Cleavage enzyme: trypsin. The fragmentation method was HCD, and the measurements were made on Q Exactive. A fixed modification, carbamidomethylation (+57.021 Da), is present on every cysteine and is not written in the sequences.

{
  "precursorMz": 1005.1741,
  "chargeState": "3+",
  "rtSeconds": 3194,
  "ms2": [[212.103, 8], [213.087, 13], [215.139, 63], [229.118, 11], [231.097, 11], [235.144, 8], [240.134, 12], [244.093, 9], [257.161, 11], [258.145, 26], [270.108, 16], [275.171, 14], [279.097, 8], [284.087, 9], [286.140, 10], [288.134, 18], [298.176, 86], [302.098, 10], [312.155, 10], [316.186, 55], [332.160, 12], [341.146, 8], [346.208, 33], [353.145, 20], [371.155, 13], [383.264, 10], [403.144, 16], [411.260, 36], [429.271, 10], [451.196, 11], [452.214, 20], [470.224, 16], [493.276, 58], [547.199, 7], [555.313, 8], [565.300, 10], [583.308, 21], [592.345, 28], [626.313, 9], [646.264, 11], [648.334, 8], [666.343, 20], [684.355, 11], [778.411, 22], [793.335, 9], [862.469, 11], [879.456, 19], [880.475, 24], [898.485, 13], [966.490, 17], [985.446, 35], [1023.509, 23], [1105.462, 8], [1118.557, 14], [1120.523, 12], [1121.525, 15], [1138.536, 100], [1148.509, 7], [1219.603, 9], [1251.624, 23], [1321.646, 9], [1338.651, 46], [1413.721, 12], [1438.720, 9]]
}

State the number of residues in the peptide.
It contains 29 residues.

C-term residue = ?
Lysine, symbol K.

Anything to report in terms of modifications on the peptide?
Yes, this peptide has deamidation on N19.

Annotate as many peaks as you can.
275.171 [y2 +QK] | 346.208 [y3 +A] | 493.276 [y4 +F] | 592.345 [y5 +V] | 778.411 [y7 +GE] | 879.456 [y8 +T] | 966.490 [y9 +S] | 1023.509 [y10 +G] | 1138.536 [y11 +N(+0.98)] | 1251.624 [y12 +L] | 626.313 [y12²⁺] | 1338.651 [y13 +S] | 215.139 [b2 +TL] | 316.186 [b3 +T] | 429.271 [b4 +L] | 898.485 [b9] | 1413.721 [b14] | 257.161 [y2-H2O] | 258.145 [y2-NH3] | 1120.523 [y11-H2O] | 298.176 [b3-H2O] | 411.260 [b4-H2O] | 880.475 [b9-H2O] | 213.087 [PD internal] | 229.118 [LN(+0.98) internal] | 231.097 [TE internal] | 270.108 [PDG internal] | 279.097 [DY internal] | 284.087 [EGD-H2O internal] | 286.140 [LN(+0.98)G internal] | 302.098 [EGD internal] | 371.155 [PDGT internal] | 403.144 [TEGD internal] | 470.224 [PDGTV internal] | 583.308 [PDGTVL internal] | 1121.525 [y11-H2O 13C]

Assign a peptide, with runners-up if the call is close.
TLTLPDGTVLTEGDYVSLN(+0.98)GSTGEVFAQK
Posterior probability: 0.99

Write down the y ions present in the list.
y2, y3, y4, y5, y7, y8, y9, y10, y11, y12 and y13.

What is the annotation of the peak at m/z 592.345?
m/z 592.345 is due to y5, that is, the last 5 residues (VFAQK), charge 1+.

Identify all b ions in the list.
b2, b3, b4, b9 and b14.

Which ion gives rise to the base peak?
For m/z 1138.536, the assignment is y11: the last 11 residues (NGSTGEVFAQK), charge 1+.